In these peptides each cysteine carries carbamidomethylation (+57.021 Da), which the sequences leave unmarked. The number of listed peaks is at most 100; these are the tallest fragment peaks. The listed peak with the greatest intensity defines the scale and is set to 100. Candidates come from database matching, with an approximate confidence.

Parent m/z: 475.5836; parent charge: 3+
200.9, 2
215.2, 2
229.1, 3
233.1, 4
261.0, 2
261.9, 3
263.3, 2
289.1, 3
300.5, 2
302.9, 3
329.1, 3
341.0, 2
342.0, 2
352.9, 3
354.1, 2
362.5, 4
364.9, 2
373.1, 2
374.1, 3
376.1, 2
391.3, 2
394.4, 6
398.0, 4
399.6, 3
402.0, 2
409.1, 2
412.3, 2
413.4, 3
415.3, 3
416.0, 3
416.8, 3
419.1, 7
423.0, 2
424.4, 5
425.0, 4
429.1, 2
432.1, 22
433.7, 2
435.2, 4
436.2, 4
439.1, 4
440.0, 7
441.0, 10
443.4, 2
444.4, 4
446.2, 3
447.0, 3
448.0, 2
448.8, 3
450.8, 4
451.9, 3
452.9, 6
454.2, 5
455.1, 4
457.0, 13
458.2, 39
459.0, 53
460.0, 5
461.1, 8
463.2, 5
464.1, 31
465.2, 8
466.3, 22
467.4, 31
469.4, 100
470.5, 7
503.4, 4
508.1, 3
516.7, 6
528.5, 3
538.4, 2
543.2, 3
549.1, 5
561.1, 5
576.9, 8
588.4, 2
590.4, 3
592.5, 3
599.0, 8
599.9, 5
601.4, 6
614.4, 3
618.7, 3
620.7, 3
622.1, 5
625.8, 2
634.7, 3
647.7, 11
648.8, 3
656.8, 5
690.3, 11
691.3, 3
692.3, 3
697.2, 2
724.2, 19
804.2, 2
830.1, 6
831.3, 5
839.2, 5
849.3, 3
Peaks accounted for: 464.1 is y4 | 543.2 is b5 | 690.3 is b6 | 599.0 is y11-H2O²⁺ | 647.7 is y12-NH3²⁺ or y12-H2O²⁺ | 469.4 is precursor-H2O³⁺ | 465.2 is y4 isotope | 691.3 is b6 isotope
Candidate peptides: {"LPFNAFGTLAM(ox)AR": "85%"}
Modified residues: oxidation on M11
Molecular formula: C65H101N17O17S
Calculated monoisotopic mass: 1423.7282 Da
Error: +0.5 ppm
Share of listed intensity explained: 26%
Backbone bonds with an ion: 3 of 12
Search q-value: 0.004
Source protein: peptidylprolyl isomerase (KP509_32G007000, A0A8T2QSX5)
Location: 388-400
Protein's organism: Ceratopteris richardii
Neutral mass: 1423.729 Da

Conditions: The material is from Ceratopteris richardii. Recorded for this sample: run type: fraction series; material: frond extract; extract: native extract, size exclusion chromatography. Protease for the digest: trypsin. Acquisition instrument: Orbitrap Fusion. Fragments were measured at unit resolution, so match them within 0.5 m/z.